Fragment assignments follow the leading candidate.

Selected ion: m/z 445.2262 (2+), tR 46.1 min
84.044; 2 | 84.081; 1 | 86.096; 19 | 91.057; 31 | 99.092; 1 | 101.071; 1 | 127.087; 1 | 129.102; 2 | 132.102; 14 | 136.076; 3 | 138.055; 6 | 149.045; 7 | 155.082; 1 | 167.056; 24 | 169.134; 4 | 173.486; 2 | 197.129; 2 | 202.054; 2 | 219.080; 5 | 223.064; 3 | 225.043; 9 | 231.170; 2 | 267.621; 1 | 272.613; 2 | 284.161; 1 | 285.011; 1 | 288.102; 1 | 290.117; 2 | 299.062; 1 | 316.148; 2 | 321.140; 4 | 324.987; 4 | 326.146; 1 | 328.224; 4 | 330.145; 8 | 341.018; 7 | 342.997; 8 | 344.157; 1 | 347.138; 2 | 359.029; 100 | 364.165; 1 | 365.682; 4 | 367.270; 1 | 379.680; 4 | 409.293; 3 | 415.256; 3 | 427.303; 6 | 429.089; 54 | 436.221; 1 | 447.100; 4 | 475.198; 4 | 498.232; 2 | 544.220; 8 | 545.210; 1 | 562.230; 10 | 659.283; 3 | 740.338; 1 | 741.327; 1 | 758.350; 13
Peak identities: y1 (132.10), y2 (231.17), y3 (328.22), y4 (415.26), b2 (219.08), b3 (290.12), b4 (347.14), b5 (475.20), b6 (562.23), b7 (659.28), b8 (758.35), b2-CH4SO (155.08), b6-CH4SO (498.23), b6-H2O (544.22), b8-H2O (740.34), b8-NH3 (741.33), parent-H2O++ (436.22), int(SPV) (284.16), int(AGQS) (344.16), immonium Q-NH3 (84.04), immonium L/I (86.10), immonium Q (101.07)
Rank 1: AM(ox)AGQSPVL (99%)
PTMs: oxidation on M2 | Calculated mass: 888.4375 Da | Mass error: +0.4 ppm | Bonds covered: 7 of 8 | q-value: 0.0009 | From protein: Polypyrimidine tract-binding protein 1 (PTBP1, P26599) | Taxon: Homo sapiens | Measured neutral mass: 888.438 Da | Order taken from the database: A1-M2

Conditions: The sample material stems from Homo sapiens. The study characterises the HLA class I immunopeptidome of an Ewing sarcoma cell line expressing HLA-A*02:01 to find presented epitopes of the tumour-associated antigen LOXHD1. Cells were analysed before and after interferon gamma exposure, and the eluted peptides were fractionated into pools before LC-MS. Recorded for this sample: run type: fraction series; strain: SK-N-MC expressing HLA-A*02:01; material: cells; health: Ewing sarcoma; treatment: interferon gamma; dose: 100 IU/mL; time: 24 h; extract: HLA class I peptides (bb7.2 immunoprecipitation); fraction: 5. Keep in mind that nobody digested this sample with a protease before measuring it. MS instrument: Orbitrap Fusion | fragmentation: HCD.